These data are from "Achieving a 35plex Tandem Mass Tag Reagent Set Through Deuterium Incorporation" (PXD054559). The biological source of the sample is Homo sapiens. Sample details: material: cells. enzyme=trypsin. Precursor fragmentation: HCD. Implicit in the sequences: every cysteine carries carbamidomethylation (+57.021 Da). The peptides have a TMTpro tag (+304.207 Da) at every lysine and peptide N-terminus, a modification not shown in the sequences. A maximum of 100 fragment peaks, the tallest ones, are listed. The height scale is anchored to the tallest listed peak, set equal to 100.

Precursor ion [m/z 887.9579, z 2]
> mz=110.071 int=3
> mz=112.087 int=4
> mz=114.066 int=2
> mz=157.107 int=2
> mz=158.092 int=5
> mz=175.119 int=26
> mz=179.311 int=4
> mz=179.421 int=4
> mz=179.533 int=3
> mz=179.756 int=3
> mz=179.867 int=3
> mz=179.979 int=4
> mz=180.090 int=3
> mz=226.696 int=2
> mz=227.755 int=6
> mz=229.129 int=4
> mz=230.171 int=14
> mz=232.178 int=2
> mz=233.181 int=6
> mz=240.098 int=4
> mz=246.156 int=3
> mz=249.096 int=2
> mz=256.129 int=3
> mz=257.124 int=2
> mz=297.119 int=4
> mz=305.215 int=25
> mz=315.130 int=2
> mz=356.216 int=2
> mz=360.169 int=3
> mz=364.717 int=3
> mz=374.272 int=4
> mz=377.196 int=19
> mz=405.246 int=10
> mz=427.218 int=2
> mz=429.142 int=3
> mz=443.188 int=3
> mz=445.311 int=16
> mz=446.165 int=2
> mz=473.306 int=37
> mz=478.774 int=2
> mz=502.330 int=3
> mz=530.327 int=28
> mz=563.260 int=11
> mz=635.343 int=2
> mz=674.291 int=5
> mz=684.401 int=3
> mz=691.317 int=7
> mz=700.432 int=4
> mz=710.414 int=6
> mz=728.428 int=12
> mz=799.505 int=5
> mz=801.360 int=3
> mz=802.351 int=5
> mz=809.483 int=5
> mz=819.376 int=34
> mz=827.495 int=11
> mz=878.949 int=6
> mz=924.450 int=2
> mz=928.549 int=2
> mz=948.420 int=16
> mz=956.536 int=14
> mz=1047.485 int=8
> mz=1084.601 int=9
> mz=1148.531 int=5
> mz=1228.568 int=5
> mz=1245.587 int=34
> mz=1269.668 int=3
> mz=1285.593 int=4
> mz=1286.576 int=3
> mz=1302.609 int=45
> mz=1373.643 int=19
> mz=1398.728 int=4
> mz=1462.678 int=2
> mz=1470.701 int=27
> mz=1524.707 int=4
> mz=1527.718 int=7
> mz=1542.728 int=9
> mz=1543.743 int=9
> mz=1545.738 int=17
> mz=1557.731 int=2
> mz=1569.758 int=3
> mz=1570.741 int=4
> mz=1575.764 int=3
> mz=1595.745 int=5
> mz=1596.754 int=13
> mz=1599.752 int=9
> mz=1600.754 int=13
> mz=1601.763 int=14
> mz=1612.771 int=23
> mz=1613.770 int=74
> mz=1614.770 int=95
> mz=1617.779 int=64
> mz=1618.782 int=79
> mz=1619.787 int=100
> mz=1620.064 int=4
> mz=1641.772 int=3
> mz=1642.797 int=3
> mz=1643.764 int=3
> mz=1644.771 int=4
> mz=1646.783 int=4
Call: PAGPTVEQQGEMAR
Posterior probability: 0.99
Modified residues: only the fixed ones | Formula: C68[13C]7H124N20[15N]2O25S | Theoretical neutral mass: 1773.9004 Da | Mass error: +0.5 ppm | Explained intensity: 40% | Source protein: Delta-1-pyrroline-5-carboxylate synthase (ALDH18A1, P54886) | Species: Homo sapiens | Stretches of unproven order: none
Marked peaks: 1302.61 (y(12)); 473.31 (b(2)); 1245.59 (y(11)); 819.38 (y(7)); 530.33 (b(3)); 175.12 (y(1)); 305.22 (tag ion); 1373.64 (y(13)); 377.20 (y(3)); 948.42 (y(8)); 445.31 (a(2)); 956.54 (b(7)); 728.43 (b(5)); 827.50 (b(6)); 563.26 (y(5)); 1084.60 (b(8)); 1047.49 (y(9)); 691.32 (y(6)); 710.41 (b(5)-H2O); 878.95 (prec-H2O++); 1148.53 (y(10)); 802.35 (y(7)-NH3); 674.29 (y(6)-NH3); 809.48 (b(6)-H2O); 158.09 (y(1)-NH3); 1228.57 (y(11)-NH3); 229.13 (y(2)-NH3); 1285.59 (y(12)-NH3); 112.09 (imm. R-NH3); 374.27 (a(1)); 297.12 (int(QGE-H2O)); 700.43 (a(5)); 1398.73 (b(11)); 360.17 (y(3)-NH3); 1269.67 (b(10)); 256.13 (int(GPT)); 502.33 (a(3)); 801.36 (y(7)-H2O); 246.16 (y(2)); 443.19 (int(EQQG)); 315.13 (int(QGE)); 427.22 (int(PTVE)); 157.11 (y(1)-H2O)